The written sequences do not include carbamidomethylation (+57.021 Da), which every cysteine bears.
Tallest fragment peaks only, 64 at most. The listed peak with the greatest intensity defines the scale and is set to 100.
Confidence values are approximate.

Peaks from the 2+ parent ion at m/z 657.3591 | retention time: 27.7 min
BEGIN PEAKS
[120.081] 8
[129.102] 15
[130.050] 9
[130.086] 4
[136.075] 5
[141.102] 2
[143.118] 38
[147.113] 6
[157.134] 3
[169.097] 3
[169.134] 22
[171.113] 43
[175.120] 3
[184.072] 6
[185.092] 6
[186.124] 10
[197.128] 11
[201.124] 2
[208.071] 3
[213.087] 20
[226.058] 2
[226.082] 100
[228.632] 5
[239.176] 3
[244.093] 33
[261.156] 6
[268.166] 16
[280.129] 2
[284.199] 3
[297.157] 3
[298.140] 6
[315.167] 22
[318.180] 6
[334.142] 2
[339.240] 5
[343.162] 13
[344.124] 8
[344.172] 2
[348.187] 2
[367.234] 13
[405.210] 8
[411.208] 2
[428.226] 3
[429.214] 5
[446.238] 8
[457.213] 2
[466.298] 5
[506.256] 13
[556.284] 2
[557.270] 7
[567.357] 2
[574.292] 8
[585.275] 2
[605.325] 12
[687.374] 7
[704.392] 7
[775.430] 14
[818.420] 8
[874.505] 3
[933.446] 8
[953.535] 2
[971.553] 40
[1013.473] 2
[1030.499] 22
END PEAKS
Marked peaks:
y1	147.113
y2	261.156
y3	348.187
y4	405.210
y5	506.256
y6	605.325
y7	704.392
y8	775.430
y9	874.505
y10	971.553
b1	130.050
b2	244.093
b3	343.162
y1-H2O	129.102
y1-NH3	130.086
y7-NH3	687.374
y10-H2O	953.535
b2-H2O	226.082
a3	315.167
internal-VA-CO	143.118
internal-VP-CO	169.134
internal-VA	171.113
internal-VP	197.128
internal-VT	201.124
internal-PVA	268.166
internal-VPVA	367.234
Top hit: (ac)-SNVPVAVVTGSNK, probability 0.99
Theoretical neutral mass: 1312.6987 Da
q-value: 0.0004

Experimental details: Organism of origin: Gallus gallus. Recorded for this sample: material: enrichment culture cell pellet from caecal digesta; treatment: 13C-labelled myo-inositol, 1 mM; dose: 1 mM; time: 8 hour incubation; medium: anaerobic minimal medium, 39 °C. Digestion of the proteins employed trypsin. The instrument in this experiment was Q Exactive HF; ions were fragmented by HCD.